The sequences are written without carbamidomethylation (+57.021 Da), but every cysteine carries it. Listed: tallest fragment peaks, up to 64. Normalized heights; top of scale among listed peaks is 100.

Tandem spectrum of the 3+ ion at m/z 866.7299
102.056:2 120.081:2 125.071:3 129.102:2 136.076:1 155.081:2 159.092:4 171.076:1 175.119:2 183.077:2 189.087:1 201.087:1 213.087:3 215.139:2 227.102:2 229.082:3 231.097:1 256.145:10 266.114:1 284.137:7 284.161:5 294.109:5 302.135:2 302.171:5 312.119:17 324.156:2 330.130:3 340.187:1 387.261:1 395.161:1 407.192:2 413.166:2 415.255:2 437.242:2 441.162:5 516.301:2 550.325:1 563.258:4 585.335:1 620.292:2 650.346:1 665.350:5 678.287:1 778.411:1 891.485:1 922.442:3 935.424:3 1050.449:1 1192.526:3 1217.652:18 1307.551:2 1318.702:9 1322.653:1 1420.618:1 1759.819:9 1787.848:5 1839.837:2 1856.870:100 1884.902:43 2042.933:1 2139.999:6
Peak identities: a1 = 102.056 | immonium W = 159.092 | y1 = 175.119 | b2-H2O = 183.077 | b2 = 201.087 | internal EP = 227.102 | internal PW-CO = 256.145 | internal PW = 284.137 | a3 = 302.135 | b3-H2O = 312.119 | internal PPE = 324.156 | b3 = 330.130 | internal PEL = 340.187 | y6-H2O^2 = 395.161 | internal PPEL = 437.242 | b4-H2O = 441.162 | internal PPELL = 550.325 | y4 = 563.258 | internal PPELLD = 665.350 | y5 = 678.287 | y7 = 935.424 | y8 = 1050.449 | y10 = 1192.526 | y11 = 1307.551 | y15 = 1759.819 | y16-NH3 = 1839.837 | y16 = 1856.870 | y17 = 2042.933 | y18 = 2139.999
Candidate: EAT(fo)EPWPPELLDAADKEDQMER
Match probability: 65%
Also possible: (fo)-EATEPWPPELLDAADKEDQMER (prob. 20%)
Protein's organism: Trypanosoma brucei
Neutral mass: 2597.168 Da

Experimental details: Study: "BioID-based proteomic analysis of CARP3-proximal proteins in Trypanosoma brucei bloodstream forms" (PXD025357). In terms of species, the sample is from Trypanosoma brucei. Sample details: material: cells; time: bloodstream form. The digesting enzyme was trypsin. The measurements were made on Q Exactive. The software merged each recognised isotope cluster into one peak at charge 1.